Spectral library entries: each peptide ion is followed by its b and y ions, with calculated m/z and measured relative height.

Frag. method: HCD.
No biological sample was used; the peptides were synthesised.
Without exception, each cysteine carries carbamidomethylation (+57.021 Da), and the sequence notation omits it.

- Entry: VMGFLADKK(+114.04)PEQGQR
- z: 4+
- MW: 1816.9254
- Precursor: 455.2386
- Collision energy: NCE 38
175.1190 / 10 y1 | 231.1162 / 5 b2 | 288.1376 / 5 b3 | 303.1775 / 1 y2 | 357.6801 / 3 y6²⁺ |
360.1990 / 12 y3 | 424.2215 / 1 y10³⁺ | 478.7491 / 3 y7²⁺ | 488.2576 / 15 y4 | 542.7965 / 7 y8²⁺ |
548.2901 / 1 b5 | 600.3100 / 5 y9²⁺ | 617.3002 / 7 y5 | 635.8286 / 9 y10²⁺ | 692.3706 / 5 y11²⁺ |
714.3529 / 100 y6 | 765.9048 / 2 y12²⁺ | 794.4155 / 2 y13²⁺ | 956.4908 / 13 y7 | 1084.5858 / 3 y8 |
1199.6127 / 3 y9 | 1270.6498 / 2 y10

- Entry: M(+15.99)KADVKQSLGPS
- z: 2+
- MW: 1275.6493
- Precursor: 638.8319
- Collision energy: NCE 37
106.0499 / 1 y1 | 203.1026 / 100 y2 | 260.1241 / 49 y3 | 276.1376 / 36 b2 | 347.1747 / 19 b3 |
373.2082 / 4 y4 | 460.2402 / 6 y5 | 462.2017 / 14 b4 | 561.2701 / 15 b5 | 565.3142 / 10 y11²⁺ |
588.2988 / 14 y6 | 689.3651 / 4 b6 | 716.3937 / 32 y7 | 815.4622 / 24 y8 | 817.4236 / 4 b7 |
904.4557 / 5 b8 | 930.4891 / 32 y9 | 1001.5262 / 51 y10 | 1017.5397 / 7 b9 | 1074.5612 / 5 b10 |
1129.6212 / 7 y11

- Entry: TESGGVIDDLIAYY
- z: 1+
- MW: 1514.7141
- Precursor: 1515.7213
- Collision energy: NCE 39
182.0812 / 4 y1 | 231.0975 / 100 b2 | 318.1296 / 46 b3 | 345.1445 / 14 y2 | 375.1510 / 11 b4 |
416.1816 / 19 y3 | 432.1725 / 63 b5 | 529.2657 / 35 y4 | 531.2409 / 79 b6 | 642.3497 / 4 y5 |
759.3519 / 9 b8 | 874.3788 / 14 b9 | 987.4630 / 2 b10